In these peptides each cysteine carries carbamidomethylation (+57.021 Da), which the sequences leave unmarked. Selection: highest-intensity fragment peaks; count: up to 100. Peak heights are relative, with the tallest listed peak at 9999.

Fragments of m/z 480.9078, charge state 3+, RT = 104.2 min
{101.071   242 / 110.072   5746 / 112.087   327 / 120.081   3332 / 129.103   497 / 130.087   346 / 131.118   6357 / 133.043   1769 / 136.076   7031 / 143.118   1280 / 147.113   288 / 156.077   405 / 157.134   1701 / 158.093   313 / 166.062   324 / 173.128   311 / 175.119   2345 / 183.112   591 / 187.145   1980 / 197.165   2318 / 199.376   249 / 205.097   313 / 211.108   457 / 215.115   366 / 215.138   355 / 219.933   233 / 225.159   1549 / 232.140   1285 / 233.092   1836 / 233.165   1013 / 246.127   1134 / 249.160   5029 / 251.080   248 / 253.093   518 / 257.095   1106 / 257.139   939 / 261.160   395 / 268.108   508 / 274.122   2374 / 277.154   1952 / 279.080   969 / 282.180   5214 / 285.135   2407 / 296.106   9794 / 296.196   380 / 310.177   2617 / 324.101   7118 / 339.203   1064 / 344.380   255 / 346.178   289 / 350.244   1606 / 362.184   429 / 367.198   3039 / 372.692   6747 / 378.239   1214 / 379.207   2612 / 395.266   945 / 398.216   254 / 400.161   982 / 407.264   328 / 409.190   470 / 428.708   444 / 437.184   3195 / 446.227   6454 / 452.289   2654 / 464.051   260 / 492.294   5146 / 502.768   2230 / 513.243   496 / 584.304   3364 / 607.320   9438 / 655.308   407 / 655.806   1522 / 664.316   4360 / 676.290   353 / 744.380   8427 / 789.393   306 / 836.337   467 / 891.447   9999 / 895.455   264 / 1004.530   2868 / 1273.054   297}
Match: ICYIFHDIFGR
Match confidence: 99%
Also possible: none
Modified residues: only the fixed ones
Formula: C68H97N17O16S
Calculated mass: 1439.7020 Da
Precursor error: -0.3 ppm
Share of listed intensity explained: 73%
Bonds covered: 10 of 10
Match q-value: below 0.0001
Observed mass: 1439.702 Da
Fragment ions: y1 (175.119), y2 (232.140), y3 (379.207), y4 (492.294), y5 (607.320), y6 (744.380), y6++ (372.692), y7 (891.447), y7++ (446.227), y8 (1004.530), y8++ (502.768), y9++ (584.304), y10++ (664.316), b2 (274.122), b3 (437.184), y1-NH3 (158.093), y2-NH3 (215.115), y3-NH3 (362.184), y10-H2O++ (655.308), y10-NH3++ (655.806), a2 (246.127), a3 (409.190), int(FG) (205.097), int(IF-CO) (233.165), int(YI-CO) (249.160), int(HD) (253.093), int(FH-CO) (257.139), int(IF) (261.160), int(YI) (277.154), int(FH) (285.135), int(CY-CO) (296.106), int(CY) (324.101), int(IFH) (398.216), int(FHD) (400.161), int(IFHD) (513.243), imm(H) (110.072), imm(R-NH3) (112.087), imm(F) (120.081), imm(C(cam)) (133.043), imm(Y) (136.076)

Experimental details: The biological source of the sample is Nematostella vectensis. Protein cleavage by trypsin. Which instrument and fragmentation? Q Exactive and HCD.